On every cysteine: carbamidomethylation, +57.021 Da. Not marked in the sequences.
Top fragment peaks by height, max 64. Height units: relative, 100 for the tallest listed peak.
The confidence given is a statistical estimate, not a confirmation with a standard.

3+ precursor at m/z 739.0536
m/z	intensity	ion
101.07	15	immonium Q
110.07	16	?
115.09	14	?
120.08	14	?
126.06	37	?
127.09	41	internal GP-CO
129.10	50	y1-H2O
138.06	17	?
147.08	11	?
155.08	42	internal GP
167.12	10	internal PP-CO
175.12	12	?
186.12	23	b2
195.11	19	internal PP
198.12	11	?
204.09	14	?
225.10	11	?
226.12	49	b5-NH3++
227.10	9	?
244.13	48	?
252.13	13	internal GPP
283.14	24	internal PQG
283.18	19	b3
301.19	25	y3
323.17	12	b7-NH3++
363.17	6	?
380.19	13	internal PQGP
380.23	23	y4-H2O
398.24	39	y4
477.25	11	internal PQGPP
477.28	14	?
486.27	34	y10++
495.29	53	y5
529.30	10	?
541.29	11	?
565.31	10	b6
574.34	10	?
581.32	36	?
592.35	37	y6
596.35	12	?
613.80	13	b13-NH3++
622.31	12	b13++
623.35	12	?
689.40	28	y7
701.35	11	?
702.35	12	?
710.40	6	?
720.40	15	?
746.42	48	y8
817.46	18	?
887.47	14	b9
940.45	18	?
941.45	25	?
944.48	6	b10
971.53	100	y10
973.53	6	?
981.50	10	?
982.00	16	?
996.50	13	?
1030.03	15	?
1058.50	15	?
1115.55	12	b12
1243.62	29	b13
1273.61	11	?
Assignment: GKPQGPPPQGGNQPQGPPPPPGK via the M+1 peak
Chance of being right: 0.90
Also possible: none in contention
Modified residues: none; Theoretical neutral mass: 2213.1341 Da; Cleavages seen: 13 of 22

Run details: The analysed material came from Homo sapiens. Sample details: material: stimulated saliva; extract: LysC and trypsin digest; method: nano-LC C18 reversed phase, Q Exactive HF, top12 DDA HCD. The technique used to fragment the peptides was HCD.